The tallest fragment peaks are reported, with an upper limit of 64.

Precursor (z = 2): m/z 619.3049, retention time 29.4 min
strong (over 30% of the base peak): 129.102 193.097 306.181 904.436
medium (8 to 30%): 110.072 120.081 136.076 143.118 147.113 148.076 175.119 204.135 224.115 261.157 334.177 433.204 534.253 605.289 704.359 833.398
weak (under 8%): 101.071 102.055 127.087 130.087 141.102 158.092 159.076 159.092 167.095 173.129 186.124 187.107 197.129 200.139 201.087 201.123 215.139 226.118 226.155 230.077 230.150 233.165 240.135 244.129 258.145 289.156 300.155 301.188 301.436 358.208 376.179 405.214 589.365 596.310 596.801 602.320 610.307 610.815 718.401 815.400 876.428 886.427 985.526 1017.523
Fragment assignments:
- imm E, 102.055
- y1-H2O, 129.102
- y1-NH3, 130.087
- imm Y, 136.076
- y1, 147.113
- int(TG), 159.076
- a1, 193.097
- int(AE), 201.087
- int(DN), 230.077
- y2-NH3, 244.129
- y2, 261.157
- int(AEV), 300.155
- a2, 306.181
- b2, 334.177
- y3, 376.179
- b3, 405.214
- y4, 433.204
- b4, 534.253
- y6, 605.289
- precursor-H2O++, 610.307
- b6, 704.359
- y8-H2O, 815.400
- y8, 833.398
- y9-H2O, 886.427
- y9, 904.436
- y10, 1017.523
Best hit: (cam)-YLAEVATGDNK 0.80
Neutral mass: 1236.595 Da

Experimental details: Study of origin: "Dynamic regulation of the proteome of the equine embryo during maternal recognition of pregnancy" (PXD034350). Biological source: Equus caballus. The study examines how the proteome and transcriptome of the equine embryo change during maternal recognition of pregnancy. Embryos were collected by uterine flushing from mares on days 10 to 13 after ovulation, and proteins were compared mainly between small (≤5 mm) and large (≥7 mm) embryos. Sample details: material: embryo (conceptus). The protease here was trypsin. Fragmentation: HCD; instrument: Q Exactive HF.